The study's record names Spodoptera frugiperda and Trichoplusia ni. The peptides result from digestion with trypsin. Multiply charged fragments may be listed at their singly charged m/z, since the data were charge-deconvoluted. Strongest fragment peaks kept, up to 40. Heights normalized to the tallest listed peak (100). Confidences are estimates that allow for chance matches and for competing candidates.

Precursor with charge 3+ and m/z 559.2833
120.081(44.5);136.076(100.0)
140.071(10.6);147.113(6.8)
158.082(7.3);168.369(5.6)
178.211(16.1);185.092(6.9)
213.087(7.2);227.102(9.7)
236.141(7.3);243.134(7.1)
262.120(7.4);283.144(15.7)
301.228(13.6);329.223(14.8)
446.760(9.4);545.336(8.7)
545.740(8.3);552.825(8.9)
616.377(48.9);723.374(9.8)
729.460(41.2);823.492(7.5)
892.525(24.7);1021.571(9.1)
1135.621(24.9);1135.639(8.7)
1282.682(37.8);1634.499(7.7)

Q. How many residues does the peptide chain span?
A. Peptide length = 13 residues.

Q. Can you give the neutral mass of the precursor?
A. With 1.00728 as the proton mass, (m/z − 1.00728) × 3 = 1674.828 Da.

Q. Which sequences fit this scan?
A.
* ETYFNEYLAELRK, 0.99

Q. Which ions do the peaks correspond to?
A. 147.113 [y1+] | 545.336 [y4+] | 616.377 [y5+] | 729.460 [y6+] | 892.525 [y7+] | 446.760 [y7++] | 1021.571 [y8+] | 1135.621 [y9+] | 1282.682 [y10+] | 723.374 [y11++] | 213.087 [b2-H2O+] | 243.134 [internal-EL] | 262.120 [internal-FN] | 120.081 [imm F] | 136.076 [imm Y]

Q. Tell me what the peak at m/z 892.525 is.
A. mz=892.525; ion=y7+; description=the last 7 residues (YLAELRK), charge 1+

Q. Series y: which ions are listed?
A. y1, y4, y5, y6, y7, y8, y9, y10 and y11.